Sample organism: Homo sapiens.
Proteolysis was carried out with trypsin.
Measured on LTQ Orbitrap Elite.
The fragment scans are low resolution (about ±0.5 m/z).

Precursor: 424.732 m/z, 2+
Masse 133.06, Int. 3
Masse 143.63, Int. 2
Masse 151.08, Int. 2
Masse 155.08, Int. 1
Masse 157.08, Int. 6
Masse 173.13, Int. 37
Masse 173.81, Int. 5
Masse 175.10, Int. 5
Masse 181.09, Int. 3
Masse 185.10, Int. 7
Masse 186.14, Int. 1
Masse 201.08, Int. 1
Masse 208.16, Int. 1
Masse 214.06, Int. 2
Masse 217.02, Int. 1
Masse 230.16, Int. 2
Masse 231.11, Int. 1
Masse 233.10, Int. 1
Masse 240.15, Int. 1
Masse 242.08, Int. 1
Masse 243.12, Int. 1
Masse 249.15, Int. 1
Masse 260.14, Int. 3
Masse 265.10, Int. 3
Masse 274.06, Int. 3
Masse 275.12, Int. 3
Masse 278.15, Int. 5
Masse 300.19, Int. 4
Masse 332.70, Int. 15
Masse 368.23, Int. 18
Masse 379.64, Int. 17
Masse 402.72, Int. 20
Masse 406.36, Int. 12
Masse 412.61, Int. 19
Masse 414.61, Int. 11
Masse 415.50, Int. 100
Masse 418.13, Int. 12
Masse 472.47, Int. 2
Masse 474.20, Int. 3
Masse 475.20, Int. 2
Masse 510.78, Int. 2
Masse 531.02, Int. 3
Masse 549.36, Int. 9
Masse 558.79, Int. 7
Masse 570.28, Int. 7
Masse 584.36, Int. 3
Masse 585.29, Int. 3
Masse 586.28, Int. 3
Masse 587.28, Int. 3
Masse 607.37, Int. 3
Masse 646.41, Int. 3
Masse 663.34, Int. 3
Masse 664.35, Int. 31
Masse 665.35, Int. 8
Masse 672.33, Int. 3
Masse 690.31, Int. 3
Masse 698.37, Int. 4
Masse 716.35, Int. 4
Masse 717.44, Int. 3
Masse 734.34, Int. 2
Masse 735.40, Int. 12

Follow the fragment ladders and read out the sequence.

With m/z 424.732 and charge 2+, the precursor has a neutral mass of 847.449 Da.

Starting from water plus a proton (19.018), the y series reads from the C-terminus:
y? 208.16: +189.14 = unidentified residues
y? 265.10: +56.94 = G
y? 549.36: +284.26 = a gap (could be F + H, or H + M(+15.99), or K/Q + R, in either order)
y? 664.35: +114.99 = D
y? 735.40: +71.05 = A
MH+ - last y ion: 113.06 = L/I

We read the b series from the N-terminus, starting from a proton (1.007):
b2 185.10: +184.09 = a gap (could be A + L/I, or P + S, in either order)
b3 300.19: +115.09 = D
b5 584.36: +284.17 = a gap (could be F + H, or H + M(+15.99), or K/Q + R, in either order)
b? 698.37: +114.01 = a gap consistent with N, or G + G
Remaining mass between the last b ion and MH+ - H2O: 132.08 = unidentified residues

Given the precursor mass, the b ion at 698.37 and the y ion at 208.16 break bonds that are 57.07 apart: G

So far the sequence reads LAD[284.17 Da]GG[132.08 Da], with masses in place of the unread parts. L stands for leucine or isoleucine, which have the same mass.

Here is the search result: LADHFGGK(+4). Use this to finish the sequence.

Gap 284.17 -> HF (284.127)
Gap 132.08 -> K(+4) (132.120)
Calculated mass 847.449 Da; observed 847.449 Da.

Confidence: very strong, 99%
Interpreted peaks:
| m/z | ion |
|---|---|
| 133.06 | y1-H2O |
| 157.08 | a2 |
| 185.10 | b2 |
| 208.16 | y2 |
| 265.10 | y3 |
| 300.19 | b3 |
| 332.70 | y6++ |
| 368.23 | y7++ |
| 415.50 | parent-H2O++ |
| 549.36 | y5 |
| 584.36 | b5 |
| 646.41 | y6-H2O |
| 664.35 | y6 |
| 665.35 | y6 isotope |
| 698.37 | b7 |
| 735.40 | y7 |